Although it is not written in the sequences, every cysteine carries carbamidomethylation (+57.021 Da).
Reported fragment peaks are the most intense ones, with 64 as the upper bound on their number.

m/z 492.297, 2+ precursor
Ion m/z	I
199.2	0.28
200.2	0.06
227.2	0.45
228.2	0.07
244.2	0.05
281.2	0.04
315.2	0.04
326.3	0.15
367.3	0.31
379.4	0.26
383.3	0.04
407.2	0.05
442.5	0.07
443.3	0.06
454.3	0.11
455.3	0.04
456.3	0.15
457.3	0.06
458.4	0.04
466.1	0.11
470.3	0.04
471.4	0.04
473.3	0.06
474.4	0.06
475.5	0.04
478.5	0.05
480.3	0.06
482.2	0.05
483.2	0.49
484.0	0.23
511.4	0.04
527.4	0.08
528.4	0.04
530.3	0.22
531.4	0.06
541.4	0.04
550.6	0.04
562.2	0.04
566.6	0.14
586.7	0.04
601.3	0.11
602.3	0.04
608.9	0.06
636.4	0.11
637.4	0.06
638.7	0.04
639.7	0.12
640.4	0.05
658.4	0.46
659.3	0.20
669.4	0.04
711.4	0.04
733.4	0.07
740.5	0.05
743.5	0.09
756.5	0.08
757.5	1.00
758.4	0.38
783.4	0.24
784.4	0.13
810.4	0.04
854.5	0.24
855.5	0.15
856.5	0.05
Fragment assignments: y2 +PK 244.2, y3 +A 315.2, y5 +GT 473.3, y6 +G 530.3, y7 +A 601.3, y8 +G 658.4, y9 +V 757.5, y9++ 379.4, b2 +IL 227.2, b3 +V 326.3, b4 +G 383.3, b5 +A 454.3, b6 +G 511.4, b8 +GT 669.4, b9 +A 740.5, y5-NH3 456.3, y8-H2O 640.4, a2 199.2, precursor-H2O++ 483.2, y5-NH3 13C 457.3, y6 13C 531.4, y7 13C 602.3, y8 13C 659.3, y9 13C 758.4
Call: ILVGAGGTAPK (confident, 99%)
Modifications: none
Elemental formula: C44H78N12O13
Explained intensity: 59%
Backbone bonds with an ion: 7 of 10

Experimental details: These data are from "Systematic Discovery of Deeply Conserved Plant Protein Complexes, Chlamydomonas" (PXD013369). The sample was sourced from Chlamydomonas reinhardtii. Recorded for this sample: run type: fraction series; strain: UTEX 2337 (cell wall-less); material: whole cells; extract: nuclear extract (CelLytic PN kit); method: size exclusion fractionation (BioSep-SEC-s4000), Orbitrap Fusion; fraction: 27. Protease used: trypsin. Fragment m/z values are accurate only to about 0.5.